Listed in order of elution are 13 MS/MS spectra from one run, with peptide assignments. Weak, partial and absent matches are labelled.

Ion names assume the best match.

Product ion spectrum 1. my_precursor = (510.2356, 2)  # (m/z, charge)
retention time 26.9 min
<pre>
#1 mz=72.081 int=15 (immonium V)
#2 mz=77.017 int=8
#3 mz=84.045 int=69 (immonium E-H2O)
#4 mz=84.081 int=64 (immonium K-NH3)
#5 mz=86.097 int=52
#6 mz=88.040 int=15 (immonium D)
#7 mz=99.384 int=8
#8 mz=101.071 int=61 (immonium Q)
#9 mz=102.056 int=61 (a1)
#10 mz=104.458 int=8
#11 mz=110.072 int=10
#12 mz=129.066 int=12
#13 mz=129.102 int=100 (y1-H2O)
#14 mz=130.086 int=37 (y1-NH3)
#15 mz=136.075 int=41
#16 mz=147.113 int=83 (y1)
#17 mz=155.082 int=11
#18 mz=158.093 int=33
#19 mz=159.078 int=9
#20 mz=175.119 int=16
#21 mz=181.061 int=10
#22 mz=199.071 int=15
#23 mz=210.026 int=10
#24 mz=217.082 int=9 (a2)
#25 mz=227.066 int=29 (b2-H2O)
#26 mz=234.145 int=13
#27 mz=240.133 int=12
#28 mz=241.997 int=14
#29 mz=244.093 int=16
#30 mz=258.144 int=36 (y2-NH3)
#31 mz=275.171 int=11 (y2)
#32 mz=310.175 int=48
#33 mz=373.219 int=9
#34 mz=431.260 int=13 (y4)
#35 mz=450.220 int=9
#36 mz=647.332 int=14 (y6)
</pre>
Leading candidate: EDQSEGVQK - 85%
Monoisotopic mass: 1018.4567 Da
Bonds covered: 4 of 8

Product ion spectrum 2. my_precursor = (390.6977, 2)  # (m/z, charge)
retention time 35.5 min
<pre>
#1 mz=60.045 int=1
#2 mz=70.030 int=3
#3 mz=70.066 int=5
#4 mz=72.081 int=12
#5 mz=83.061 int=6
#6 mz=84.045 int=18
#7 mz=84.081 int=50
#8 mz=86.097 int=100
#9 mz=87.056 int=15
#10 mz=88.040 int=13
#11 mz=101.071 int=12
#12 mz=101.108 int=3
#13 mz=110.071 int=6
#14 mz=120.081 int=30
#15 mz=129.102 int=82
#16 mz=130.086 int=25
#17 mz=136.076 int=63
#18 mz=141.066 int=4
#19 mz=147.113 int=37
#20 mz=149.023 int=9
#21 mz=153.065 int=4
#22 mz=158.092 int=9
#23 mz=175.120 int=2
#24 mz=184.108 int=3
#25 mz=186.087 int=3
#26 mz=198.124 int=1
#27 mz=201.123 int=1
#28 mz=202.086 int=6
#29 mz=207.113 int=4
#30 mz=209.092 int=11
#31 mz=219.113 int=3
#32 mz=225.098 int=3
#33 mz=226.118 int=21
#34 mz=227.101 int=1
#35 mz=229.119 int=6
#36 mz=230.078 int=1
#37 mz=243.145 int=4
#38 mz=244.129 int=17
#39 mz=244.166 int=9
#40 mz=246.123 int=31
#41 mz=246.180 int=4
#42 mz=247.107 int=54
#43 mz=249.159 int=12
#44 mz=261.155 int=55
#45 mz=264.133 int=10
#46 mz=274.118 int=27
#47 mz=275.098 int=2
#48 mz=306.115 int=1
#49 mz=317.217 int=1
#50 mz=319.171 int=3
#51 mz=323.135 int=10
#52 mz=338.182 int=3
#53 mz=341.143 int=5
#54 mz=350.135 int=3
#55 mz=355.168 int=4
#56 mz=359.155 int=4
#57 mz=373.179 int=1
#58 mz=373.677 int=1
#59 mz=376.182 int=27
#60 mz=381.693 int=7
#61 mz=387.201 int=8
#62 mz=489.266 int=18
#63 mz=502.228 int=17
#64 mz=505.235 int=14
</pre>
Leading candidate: no peptide assigned

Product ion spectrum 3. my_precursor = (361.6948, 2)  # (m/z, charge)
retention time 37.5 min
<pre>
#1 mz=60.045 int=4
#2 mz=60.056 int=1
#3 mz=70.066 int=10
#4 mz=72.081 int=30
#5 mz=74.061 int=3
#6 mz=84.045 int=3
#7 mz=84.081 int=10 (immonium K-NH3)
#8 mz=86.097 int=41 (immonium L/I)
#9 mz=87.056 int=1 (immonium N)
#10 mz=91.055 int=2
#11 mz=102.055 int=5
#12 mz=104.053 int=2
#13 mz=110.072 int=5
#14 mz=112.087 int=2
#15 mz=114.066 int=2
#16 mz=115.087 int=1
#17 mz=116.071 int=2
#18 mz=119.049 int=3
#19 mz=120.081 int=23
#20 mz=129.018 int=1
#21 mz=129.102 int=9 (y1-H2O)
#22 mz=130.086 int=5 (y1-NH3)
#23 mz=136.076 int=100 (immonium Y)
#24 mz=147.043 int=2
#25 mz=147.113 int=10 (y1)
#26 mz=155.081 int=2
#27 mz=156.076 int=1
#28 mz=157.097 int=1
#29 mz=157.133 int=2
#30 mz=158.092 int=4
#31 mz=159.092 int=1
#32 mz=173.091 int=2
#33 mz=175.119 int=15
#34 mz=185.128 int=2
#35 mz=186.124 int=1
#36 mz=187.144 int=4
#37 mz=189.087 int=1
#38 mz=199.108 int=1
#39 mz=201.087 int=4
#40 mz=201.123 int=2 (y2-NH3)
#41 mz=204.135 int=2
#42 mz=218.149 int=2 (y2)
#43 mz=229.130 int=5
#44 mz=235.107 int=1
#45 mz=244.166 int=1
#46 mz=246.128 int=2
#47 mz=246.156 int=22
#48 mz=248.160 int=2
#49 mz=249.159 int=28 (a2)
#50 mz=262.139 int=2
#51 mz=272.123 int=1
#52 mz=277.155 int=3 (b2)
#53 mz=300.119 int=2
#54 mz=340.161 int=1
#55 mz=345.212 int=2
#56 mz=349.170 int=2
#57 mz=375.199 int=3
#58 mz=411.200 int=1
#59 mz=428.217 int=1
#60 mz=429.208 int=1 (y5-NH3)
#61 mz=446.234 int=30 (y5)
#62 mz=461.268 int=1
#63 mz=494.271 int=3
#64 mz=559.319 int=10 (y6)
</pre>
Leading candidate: YLNGGAK - 55%

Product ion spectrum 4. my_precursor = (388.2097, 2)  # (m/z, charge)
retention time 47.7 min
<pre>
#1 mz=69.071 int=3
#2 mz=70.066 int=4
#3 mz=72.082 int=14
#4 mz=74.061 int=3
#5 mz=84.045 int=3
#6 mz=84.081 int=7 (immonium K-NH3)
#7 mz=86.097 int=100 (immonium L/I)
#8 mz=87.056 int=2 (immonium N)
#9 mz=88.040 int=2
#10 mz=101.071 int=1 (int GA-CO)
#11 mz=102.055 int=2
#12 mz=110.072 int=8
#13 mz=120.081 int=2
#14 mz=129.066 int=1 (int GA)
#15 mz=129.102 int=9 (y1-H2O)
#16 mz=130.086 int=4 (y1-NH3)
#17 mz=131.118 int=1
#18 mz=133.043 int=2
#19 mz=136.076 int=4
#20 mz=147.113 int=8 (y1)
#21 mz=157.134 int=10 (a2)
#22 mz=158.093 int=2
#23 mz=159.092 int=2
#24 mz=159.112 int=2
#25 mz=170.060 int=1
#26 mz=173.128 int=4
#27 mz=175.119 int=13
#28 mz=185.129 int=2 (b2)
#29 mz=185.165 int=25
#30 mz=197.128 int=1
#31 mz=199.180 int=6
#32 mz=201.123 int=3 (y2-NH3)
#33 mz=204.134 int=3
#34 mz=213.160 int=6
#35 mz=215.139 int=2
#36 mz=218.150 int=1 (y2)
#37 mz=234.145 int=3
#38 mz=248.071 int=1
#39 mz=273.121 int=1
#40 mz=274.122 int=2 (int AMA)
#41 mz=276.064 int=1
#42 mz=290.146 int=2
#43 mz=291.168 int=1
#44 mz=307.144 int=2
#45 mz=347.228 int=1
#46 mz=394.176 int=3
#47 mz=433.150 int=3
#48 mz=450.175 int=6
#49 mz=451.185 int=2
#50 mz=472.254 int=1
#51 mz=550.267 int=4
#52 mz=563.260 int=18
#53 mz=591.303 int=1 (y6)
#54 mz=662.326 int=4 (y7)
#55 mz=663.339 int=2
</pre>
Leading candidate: IANGAMAK - 35% / IANVAC[Carbamidomethyl]K - 10%

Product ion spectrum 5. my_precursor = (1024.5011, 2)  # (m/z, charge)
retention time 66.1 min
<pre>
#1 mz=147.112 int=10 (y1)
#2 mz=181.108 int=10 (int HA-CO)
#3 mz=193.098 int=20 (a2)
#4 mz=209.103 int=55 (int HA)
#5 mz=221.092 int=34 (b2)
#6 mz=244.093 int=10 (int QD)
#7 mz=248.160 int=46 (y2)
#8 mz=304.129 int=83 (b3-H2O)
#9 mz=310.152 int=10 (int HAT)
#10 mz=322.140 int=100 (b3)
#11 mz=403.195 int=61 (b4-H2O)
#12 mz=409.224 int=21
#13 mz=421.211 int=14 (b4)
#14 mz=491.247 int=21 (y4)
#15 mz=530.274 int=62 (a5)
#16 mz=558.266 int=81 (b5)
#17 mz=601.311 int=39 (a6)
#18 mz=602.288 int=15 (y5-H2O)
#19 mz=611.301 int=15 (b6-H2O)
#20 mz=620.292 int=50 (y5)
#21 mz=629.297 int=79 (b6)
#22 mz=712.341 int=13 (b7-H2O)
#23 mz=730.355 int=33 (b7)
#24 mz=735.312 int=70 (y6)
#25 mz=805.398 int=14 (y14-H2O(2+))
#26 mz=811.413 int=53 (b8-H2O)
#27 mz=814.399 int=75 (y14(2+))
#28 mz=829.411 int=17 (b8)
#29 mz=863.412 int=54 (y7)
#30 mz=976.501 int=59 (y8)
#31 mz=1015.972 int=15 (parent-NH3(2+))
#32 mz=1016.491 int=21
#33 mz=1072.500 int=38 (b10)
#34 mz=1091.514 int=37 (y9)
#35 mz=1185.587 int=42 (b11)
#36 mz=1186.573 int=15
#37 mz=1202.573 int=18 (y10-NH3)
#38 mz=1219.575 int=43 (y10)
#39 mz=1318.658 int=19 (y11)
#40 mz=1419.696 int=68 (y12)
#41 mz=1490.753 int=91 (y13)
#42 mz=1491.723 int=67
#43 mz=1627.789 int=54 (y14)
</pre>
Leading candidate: GYTVHATVQDIKDENETK - 99%
Monoisotopic mass: 2046.9858 Da
Bonds covered: 15 of 17

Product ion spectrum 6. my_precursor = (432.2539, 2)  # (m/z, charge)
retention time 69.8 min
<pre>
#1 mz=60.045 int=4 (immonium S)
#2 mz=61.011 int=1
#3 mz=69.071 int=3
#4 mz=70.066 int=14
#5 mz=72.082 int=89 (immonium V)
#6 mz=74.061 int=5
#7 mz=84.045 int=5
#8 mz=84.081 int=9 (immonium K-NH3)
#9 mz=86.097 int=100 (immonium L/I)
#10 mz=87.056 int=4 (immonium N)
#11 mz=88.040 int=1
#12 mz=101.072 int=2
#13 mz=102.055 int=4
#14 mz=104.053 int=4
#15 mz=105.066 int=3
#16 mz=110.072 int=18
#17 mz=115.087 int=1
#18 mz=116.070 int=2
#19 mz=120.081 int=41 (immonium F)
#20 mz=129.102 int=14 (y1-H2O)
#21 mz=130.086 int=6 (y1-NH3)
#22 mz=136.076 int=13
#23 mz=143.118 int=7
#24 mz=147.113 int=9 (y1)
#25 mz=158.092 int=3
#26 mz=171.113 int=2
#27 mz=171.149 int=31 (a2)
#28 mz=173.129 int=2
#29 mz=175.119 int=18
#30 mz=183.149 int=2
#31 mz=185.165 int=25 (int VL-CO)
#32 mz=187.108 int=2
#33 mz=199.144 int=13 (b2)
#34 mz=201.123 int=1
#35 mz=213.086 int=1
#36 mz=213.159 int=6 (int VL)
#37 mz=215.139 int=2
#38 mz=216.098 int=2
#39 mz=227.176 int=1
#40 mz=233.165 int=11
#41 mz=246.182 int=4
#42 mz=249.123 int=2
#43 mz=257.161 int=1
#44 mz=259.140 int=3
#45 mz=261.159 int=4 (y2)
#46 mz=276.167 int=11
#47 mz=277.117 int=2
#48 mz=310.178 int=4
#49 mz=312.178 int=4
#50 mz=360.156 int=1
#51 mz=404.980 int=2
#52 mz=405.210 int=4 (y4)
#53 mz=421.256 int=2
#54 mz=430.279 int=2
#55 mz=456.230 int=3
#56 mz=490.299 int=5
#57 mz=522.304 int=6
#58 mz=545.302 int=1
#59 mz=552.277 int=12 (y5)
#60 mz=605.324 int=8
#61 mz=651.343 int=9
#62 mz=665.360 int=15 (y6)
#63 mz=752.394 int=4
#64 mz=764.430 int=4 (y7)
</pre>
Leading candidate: VVLFGSNK - 90%
Monoisotopic mass: 862.4913 Da
Bonds covered: 6 of 7

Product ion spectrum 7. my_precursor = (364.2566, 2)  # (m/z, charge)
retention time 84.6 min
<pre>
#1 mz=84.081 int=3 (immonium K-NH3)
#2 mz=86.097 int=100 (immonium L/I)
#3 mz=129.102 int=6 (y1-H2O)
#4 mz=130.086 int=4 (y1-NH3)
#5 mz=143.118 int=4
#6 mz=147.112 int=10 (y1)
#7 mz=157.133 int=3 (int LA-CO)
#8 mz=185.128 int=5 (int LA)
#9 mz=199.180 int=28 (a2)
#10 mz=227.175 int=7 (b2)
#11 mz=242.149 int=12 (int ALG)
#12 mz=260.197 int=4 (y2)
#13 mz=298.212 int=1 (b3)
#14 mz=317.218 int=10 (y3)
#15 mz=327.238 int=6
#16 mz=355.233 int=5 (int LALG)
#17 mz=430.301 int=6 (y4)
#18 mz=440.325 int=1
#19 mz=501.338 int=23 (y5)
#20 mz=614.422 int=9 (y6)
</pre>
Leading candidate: LLALGIK - 95%
Monoisotopic mass: 726.5004 Da
Bonds covered: 6 of 6

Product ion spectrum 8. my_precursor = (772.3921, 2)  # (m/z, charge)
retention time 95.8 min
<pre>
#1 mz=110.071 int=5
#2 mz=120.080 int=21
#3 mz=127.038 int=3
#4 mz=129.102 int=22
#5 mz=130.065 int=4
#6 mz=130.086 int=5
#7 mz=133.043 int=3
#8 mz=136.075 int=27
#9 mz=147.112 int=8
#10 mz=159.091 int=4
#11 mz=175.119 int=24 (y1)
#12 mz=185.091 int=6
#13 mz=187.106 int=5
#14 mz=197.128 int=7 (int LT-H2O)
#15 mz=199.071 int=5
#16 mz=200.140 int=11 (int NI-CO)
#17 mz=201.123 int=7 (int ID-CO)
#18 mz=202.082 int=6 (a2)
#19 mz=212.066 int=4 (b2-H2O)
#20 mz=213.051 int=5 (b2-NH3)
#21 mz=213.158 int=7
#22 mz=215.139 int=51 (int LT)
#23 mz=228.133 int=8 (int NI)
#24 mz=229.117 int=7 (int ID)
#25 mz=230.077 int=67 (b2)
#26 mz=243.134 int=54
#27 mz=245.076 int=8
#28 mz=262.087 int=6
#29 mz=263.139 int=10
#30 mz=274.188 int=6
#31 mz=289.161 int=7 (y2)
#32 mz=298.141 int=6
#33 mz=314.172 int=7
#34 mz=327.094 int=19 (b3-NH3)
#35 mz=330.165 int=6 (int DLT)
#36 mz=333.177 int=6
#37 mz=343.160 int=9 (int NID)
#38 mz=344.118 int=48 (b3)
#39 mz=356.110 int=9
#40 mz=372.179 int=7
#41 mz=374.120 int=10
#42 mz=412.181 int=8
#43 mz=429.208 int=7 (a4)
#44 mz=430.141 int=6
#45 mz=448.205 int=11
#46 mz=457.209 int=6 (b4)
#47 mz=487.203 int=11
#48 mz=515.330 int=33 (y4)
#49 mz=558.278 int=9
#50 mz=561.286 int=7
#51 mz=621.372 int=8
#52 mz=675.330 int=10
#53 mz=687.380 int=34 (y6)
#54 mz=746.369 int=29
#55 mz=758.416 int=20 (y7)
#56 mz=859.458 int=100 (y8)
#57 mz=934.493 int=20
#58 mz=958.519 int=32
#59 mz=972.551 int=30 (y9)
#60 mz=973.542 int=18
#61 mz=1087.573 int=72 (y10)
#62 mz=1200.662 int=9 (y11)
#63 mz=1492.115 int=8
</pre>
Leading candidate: DNNIDLTAGDLINR - 99%
Monoisotopic mass: 1542.7638 Da
Bonds covered: 10 of 13

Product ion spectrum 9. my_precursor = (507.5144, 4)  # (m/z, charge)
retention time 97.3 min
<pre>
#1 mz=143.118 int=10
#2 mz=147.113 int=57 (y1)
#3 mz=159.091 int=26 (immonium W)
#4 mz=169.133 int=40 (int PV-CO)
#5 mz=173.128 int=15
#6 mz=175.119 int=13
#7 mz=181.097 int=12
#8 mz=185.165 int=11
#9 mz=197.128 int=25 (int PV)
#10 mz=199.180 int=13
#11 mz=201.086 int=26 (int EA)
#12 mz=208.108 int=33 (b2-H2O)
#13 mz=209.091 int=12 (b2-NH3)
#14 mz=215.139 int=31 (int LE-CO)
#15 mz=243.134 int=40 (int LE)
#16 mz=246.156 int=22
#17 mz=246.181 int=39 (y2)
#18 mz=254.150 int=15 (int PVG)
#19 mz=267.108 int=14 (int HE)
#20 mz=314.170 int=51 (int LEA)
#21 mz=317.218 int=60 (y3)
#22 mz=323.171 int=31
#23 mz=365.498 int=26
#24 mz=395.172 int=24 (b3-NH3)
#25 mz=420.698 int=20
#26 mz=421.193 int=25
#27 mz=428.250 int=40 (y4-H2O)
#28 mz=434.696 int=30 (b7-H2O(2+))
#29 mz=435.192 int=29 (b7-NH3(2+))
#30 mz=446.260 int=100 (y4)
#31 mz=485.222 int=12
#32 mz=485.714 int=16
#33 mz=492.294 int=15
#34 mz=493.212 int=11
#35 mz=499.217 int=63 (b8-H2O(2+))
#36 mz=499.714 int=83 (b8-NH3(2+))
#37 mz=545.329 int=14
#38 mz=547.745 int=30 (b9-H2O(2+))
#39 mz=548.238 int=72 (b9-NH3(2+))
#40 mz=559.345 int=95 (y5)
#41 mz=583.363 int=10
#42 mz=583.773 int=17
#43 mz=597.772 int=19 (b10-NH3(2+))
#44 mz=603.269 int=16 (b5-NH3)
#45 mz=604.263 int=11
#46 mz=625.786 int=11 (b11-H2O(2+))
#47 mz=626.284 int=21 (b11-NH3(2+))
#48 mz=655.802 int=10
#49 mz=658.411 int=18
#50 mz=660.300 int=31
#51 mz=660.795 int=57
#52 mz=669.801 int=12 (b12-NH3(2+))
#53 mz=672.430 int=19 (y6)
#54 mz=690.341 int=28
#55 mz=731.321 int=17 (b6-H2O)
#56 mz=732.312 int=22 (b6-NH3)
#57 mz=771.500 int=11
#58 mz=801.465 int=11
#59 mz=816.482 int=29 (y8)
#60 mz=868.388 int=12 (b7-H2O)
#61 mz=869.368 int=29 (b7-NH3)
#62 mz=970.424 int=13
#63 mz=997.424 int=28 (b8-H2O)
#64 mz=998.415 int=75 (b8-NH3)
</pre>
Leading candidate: QPWAHEHEPVGSLLEAVK - 90%
Monoisotopic mass: 2026.0272 Da
Bonds covered: 7 of 17

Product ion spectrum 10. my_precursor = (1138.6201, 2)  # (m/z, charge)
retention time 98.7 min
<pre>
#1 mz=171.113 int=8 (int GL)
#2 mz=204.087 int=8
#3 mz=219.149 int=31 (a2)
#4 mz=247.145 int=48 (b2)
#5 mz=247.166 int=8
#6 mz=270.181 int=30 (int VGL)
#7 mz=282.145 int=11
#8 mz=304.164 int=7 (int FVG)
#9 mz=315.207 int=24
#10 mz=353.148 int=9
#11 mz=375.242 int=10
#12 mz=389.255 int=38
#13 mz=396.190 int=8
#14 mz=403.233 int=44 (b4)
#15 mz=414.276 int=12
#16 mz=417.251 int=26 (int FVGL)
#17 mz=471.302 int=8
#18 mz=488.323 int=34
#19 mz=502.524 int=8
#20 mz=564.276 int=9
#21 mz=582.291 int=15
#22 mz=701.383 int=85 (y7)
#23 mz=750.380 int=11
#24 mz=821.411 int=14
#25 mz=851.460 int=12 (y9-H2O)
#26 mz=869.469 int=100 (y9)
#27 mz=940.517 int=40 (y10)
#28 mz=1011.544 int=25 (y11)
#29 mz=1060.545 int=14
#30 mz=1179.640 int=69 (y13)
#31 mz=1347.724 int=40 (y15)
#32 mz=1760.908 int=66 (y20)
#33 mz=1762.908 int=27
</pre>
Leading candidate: VFVGLPTTGGPAPAAAPAPGSELAK - 90%
Monoisotopic mass: 2275.2212 Da
Bonds covered: 9 of 24

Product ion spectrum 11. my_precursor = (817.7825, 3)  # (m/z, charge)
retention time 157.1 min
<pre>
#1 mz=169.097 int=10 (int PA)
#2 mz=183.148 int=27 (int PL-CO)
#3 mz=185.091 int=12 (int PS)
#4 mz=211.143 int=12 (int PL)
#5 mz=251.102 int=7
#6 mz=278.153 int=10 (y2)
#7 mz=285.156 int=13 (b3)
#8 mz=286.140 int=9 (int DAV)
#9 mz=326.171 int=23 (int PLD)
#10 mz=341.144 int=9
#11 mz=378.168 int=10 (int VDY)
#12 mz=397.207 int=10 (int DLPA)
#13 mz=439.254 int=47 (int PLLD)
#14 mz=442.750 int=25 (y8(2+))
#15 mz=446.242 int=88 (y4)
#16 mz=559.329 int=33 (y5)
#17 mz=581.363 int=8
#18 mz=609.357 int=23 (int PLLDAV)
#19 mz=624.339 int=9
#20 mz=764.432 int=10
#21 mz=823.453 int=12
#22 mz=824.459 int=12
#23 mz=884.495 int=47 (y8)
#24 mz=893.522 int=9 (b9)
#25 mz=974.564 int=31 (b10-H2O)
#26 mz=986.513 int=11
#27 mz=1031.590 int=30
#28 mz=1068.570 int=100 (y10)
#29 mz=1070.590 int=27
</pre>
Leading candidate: GVQPLLDAVVDYLPSPLDLPAMK - 90%
Monoisotopic mass: 2450.3131 Da
Bonds covered: 7 of 22

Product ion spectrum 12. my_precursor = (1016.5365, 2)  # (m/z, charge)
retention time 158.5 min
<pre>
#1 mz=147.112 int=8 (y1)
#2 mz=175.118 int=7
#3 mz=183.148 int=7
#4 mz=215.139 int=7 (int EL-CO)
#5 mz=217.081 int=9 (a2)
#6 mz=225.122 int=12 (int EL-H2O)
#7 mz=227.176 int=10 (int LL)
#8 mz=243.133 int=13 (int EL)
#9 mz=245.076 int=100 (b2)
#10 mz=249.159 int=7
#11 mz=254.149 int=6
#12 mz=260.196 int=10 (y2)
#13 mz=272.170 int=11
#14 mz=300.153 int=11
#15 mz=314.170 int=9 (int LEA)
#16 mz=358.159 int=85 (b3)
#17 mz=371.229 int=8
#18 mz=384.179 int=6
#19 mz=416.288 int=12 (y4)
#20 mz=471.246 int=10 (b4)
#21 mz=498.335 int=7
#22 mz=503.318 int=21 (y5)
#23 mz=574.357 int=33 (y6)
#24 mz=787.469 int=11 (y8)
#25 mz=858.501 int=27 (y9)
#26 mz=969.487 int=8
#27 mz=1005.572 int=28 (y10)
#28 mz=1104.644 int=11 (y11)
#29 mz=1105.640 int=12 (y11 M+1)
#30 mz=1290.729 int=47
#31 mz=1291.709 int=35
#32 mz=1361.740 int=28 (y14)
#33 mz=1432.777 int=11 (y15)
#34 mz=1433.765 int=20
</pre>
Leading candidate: DELLEAAGEVFANVASGVLK - 99%
Monoisotopic mass: 2031.0524 Da
Bonds covered: 14 of 19

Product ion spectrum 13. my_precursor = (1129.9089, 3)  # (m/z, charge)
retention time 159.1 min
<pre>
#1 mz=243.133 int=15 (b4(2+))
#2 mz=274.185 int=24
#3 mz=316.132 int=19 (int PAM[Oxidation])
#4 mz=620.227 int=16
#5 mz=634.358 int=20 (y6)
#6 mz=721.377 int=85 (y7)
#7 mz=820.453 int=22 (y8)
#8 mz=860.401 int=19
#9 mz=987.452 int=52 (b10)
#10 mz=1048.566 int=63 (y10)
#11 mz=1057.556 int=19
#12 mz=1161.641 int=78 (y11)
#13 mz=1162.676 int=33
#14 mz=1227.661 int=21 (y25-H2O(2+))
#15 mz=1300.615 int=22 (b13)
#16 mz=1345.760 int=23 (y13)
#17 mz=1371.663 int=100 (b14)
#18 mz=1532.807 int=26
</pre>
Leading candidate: HVTFSTADGALEAAPAM[Oxidation]GIADAILDLVSSGTTLR - 90%
Monoisotopic mass: 3386.7028 Da
Bonds covered: 10 of 33

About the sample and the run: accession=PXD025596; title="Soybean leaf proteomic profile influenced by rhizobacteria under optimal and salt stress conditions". Sample: Glycine max. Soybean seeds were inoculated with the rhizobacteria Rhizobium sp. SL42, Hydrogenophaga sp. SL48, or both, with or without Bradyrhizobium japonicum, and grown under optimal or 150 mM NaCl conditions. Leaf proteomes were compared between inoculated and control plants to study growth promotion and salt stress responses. Protease used: trypsin. Mass spectrometer: Q Exactive HF.